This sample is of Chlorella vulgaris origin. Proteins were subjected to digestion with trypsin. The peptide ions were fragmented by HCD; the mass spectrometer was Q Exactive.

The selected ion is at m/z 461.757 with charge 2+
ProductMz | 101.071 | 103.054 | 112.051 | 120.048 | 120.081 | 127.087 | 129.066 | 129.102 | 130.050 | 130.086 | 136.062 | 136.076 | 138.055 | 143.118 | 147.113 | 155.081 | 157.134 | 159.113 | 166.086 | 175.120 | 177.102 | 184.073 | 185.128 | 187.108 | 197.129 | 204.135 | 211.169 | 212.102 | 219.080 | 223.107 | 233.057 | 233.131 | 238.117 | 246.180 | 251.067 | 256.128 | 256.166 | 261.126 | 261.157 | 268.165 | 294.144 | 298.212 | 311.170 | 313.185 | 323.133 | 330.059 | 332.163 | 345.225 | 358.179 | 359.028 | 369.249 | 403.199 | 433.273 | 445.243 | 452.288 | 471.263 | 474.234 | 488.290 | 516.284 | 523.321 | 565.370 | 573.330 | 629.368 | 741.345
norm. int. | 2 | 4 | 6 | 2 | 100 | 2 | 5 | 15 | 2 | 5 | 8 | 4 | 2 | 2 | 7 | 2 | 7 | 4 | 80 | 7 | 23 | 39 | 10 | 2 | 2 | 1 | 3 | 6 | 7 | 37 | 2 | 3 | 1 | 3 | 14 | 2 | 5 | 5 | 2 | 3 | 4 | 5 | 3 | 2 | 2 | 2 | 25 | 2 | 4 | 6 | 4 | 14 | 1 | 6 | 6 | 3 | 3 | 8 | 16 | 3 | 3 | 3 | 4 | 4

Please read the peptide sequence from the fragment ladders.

A neutral mass of 921.499 Da follows from the precursor at m/z 461.757 with charge 2+.

y series, read from the C-terminus, beginning at water plus a proton (19.018):
y1 166.086: +147.068 = F
y2 223.107: +57.021 = G
y3 294.144: +71.037 = A
Last y -> MH+ (whole peptide): 628.36 = residues left unassigned

From the N-terminus, the b series, with one proton (1.007) as its origin:
b2 185.128: +184.121 = tentatively A + L/I, order unknown
b3 332.163: +147.035 = M(+15.99)
b4 445.243: +113.080 = L/I
b5 516.284: +71.041 = A
b6 629.368: +113.084 = L/I
Taking water and the last b ion from MH+ leaves 275.13 = tentatively F + Q, or K + M(+15.99), order unknown

Sequence with mass gaps: <gap 184.121>M[+15.9949]LALAGF. Each L may be isoleucine.

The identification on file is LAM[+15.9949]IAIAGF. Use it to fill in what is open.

184.121 = LA (calculated 184.121)
Peptide mass: 921.499 Da (calculated).

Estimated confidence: 0.99
Ion assignments: 166.086 = y1, 223.107 = y2, 294.144 = y3, 185.128 = b2, 332.163 = b3, 445.243 = b4, 516.284 = b5, 629.368 = b6, 268.165 = b3-CH4SO, 452.288 = b5-CH4SO, 565.370 = b6-CH4SO, 157.134 = a2, 488.290 = a5, 101.071 = int(AG-CO), 129.066 = int(AG), 219.080 = int(AM[+15.9949]), 233.131 = int(M[+15.9949]I-CO), 256.166 = int(AIA), 261.126 = int(M[+15.9949]I), 298.212 = int(IAI), 313.185 = int(AIAG), 369.249 = int(IAIA), 403.199 = int(AM[+15.9949]IA), 120.081 = F immonium